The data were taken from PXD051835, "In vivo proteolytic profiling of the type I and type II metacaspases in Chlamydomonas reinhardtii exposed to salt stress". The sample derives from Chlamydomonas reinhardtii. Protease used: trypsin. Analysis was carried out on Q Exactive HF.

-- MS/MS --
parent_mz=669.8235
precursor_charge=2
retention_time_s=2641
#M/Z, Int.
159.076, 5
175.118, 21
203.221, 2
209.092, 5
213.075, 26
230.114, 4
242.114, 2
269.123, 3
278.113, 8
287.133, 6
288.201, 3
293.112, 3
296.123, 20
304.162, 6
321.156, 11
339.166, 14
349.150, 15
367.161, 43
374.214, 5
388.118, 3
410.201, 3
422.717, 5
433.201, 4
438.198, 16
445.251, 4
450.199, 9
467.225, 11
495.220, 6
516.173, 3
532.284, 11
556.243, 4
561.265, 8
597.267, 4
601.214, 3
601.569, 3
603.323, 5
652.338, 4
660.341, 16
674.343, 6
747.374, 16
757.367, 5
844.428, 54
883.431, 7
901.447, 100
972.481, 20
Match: [Gln->pyro-Glu]-QPSAAGPSGASAGAAR - very strong
Modifications: cyclisation to pyroglutamate on the N-terminus
Chemical formula: C54H87N19O21
Precursor mass error: +0.0 ppm
Explained intensity: 79%
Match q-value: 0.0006
Source protein: Uncharacterized protein (CHLRE_05g248000v5, A0A2K3DS37)
Position in protein: 245-260
Taxon: Chlamydomonas reinhardtii
Precursor neutral mass: 1337.632 Da
Order not fixed by the main ion series: Q1-P2, G13-A15
Identified fragments: {"internal SA": 159.076, "y1": 175.118, "b2": 209.092, "internal SAA": 230.114, "internal GPS": 242.114, "b3-H2O": 278.113, "internal SAAG": 287.133, "b3": 296.123, "a4": 339.166, "b4-H2O": 349.150, "b4": 367.161, "y4": 374.214, "a5": 410.201, "y10²⁺": 422.717, "b5": 438.198, "y5": 445.251, "a6": 467.225, "b6": 495.220, "y6": 532.284, "y7": 603.323, "y8": 660.341, "y9": 747.374, "y10": 844.428, "y11-H2O": 883.431, "y11": 901.447, "y12": 972.481}